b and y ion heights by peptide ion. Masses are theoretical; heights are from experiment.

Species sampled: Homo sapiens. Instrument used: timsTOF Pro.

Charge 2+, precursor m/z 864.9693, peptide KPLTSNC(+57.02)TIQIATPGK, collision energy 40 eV
- 226.155  67 <b2>
- 301.187  100 <y3>
- 339.239  31 <b3>
- 402.235  42 <y4>
- 440.287  62 <b4>
- 473.272  96 <y5>
- 527.319  100 <b5>
- 586.356  64 <y6>
- 714.414  69 <y7>
- 801.392  29 <b7>
- 902.440  54 <b8>
- 928.546  31 <y9>
- 1015.524  26 <b9>
- 1088.577  13 <y10>
- 1143.583  65 <b10>
- 1202.620  14 <y11>
- 1256.667  51 <b11>
- 1390.699  62 <y13>
- 1428.752  13 <b13>

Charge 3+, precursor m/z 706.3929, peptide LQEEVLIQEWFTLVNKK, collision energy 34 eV
- 242.150  49 <b2>
- 371.193  57 <b3>
- 389.251  99 <y3>
- 425.263  35 <y7^2>
- 488.319  39 <y4>
- 500.235  46 <b4>
- 518.303  23 <y8^2>
- 582.824  39 <y9^2>
- 599.304  42 <b5>
- 601.403  50 <y5>
- 646.854  36 <y10^2>
- 702.451  56 <y6>
- 703.396  23 <y11^2>
- 712.388  100 <b6>
- 759.938  49 <y12^2>
- 809.472  68 <y13^2>
- 825.472  20 <b7>
- 849.519  100 <y7>
- 873.993  45 <y14^2>
- 938.514  38 <y15^2>
- 953.530  11 <b8>
- 1035.599  41 <y8>
- 1164.641  20 <y9>
- 1292.700  52 <y10>
- 1405.784  9 <y11>

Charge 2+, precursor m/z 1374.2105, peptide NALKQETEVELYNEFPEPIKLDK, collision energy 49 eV
- 299.171  37 <b3>
- 555.325  100 <b5>
- 684.367  86 <b6>
- 713.456  20 <y6>
- 914.458  80 <b8>
- 939.551  28 <y8>

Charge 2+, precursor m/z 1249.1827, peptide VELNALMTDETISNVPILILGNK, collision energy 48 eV
- 261.156  29 <y2>
- 318.177  59 <y3>
- 342.202  19 <b3>
- 431.261  87 <y4>
- 456.245  15 <b4>
- 527.282  71 <b5>
- 544.345  46 <y5>
- 640.366  58 <b6>
- 657.429  22 <y6>
- 770.513  6 <y7>
- 771.407  37 <b7>
- 867.566  100 <y8>
- 872.455  7 <b8>
- 966.635  13 <y9>
- 987.482  51 <b9>
- 1080.678  15 <y10>
- 1116.524  14 <b10>
- 1167.710  28 <y11>
- 1217.572  6 <b11>
- 1280.794  32 <y12>
- 1330.656  7 <b12>
- 1381.841  7 <y13>
- 1531.731  14 <b14>
- 1630.799  31 <b15>

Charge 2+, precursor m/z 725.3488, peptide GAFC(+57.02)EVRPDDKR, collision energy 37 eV
- 276.134  19 <b3>
- 303.214  100 <y2>
- 418.241  44 <y3>
- 565.208  20 <b5>
- 630.321  22 <y5>
- 664.276  4 <b6>
- 820.377  19 <b7>
- 885.490  12 <y7>
- 1014.533  10 <y8>
- 1032.457  29 <b9>
- 1147.484  52 <b10>
- 1275.579  4 <b11>

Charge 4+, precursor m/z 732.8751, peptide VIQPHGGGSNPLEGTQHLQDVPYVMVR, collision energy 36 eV
- 213.160  78 <b2>
- 341.218  32 <b3>
- 382.710  26 <y6^2>
- 405.228  44 <y3>
- 417.217  48 <b9^2>
- 438.271  9 <b4>
- 474.238  60 <b10^2>
- 504.296  44 <y4>
- 522.765  39 <b11^2>
- 575.330  69 <b5>
- 632.352  59 <b6>
- 667.360  91 <y5>
- 678.858  76 <y11^2>
- 689.373  10 <b7>
- 742.888  55 <y12^2>
- 746.394  55 <b8>
- 764.412  100 <y6>
- 793.411  72 <y13^2>
- 821.922  71 <y14^2>
- 833.426  21 <b9>
- 855.421  85 <b17^2>
- 863.481  57 <y7>
- 886.443  60 <y15^2>
- 911.963  56 <b18^2>
- 942.985  51 <y16^2>
- 947.469  57 <b10>
- 975.993  35 <b19^2>
- 978.508  41 <y8>
- 991.512  48 <y17^2>
- 1033.506  29 <b20^2>
- 1083.040  50 <b21^2>
- 1092.049  34 <y19^2>
- 1106.566  22 <y9>
- 1120.560  25 <y20^2>
- 1177.582  20 <y22^2>
- 1213.098  45 <b23^2>
- 1356.709  45 <y11>

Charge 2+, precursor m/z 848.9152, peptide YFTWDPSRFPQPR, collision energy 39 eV
- 272.172  47 <y2>
- 311.139  100 <b2>
- 412.187  33 <b3>
- 497.283  62 <y4>
- 644.352  45 <y5>
- 713.293  89 <b5>
- 887.485  67 <y7>
- 984.537  24 <y8>
- 1053.479  11 <b8>
- 1425.659  26 <b11>
- 1522.711  11 <b12>

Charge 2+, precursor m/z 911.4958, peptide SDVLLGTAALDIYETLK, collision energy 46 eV
- 203.066  24 <b2>
- 260.197  19 <y2>
- 302.135  94 <b3>
- 361.245  29 <y3>
- 415.219  62 <b4>
- 490.287  43 <y4>
- 528.303  31 <b5>
- 585.324  38 <b6>
- 653.350  30 <y5>
- 686.372  18 <b7>
- 757.409  13 <b8>
- 766.435  100 <y6>
- 828.446  26 <b9>
- 881.461  8 <y7>
- 941.530  21 <b10>
- 994.546  14 <y8>
- 1065.583  26 <y9>
- 1136.620  6 <y10>
- 1237.667  29 <y11>
- 1294.689  14 <y12>
- 1407.773  13 <y13>

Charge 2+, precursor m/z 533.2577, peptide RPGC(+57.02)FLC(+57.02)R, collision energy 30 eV
- 311.183  9 <b3>
- 335.150  52 <y2>
- 448.234  16 <y3>
- 471.213  34 <b4>
- 595.302  30 <y4>
- 618.282  82 <b5>
- 731.366  50 <b6>
- 755.333  37 <y5>
- 812.354  100 <y6>
- 891.396  19 <b7>
- 909.407  62 <y7>

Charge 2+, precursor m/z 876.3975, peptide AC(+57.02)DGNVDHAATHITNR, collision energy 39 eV
- 289.162  42 <y2>
- 347.102  42 <b3>
- 390.210  91 <y3>
- 503.294  33 <y4>
- 518.166  48 <b5>
- 617.235  29 <b6>
- 640.353  100 <y5>
- 732.262  27 <b7>
- 741.400  25 <y6>
- 812.437  28 <y7>
- 869.321  15 <b8>
- 883.474  32 <y8>
- 940.358  36 <b9>
- 1011.395  20 <b10>
- 1020.533  28 <y9>
- 1135.560  40 <y10>
- 1234.629  27 <y11>
- 1249.501  18 <b12>
- 1348.672  29 <y12>
- 1362.586  7 <b13>

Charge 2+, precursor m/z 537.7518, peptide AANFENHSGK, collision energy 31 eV
- 257.124  30 <b3>
- 291.166  23 <y3>
- 404.193  43 <b4>
- 428.225  61 <y4>
- 542.268  60 <y5>
- 671.311  100 <y6>
- 818.379  97 <y7>
- 932.422  53 <y8>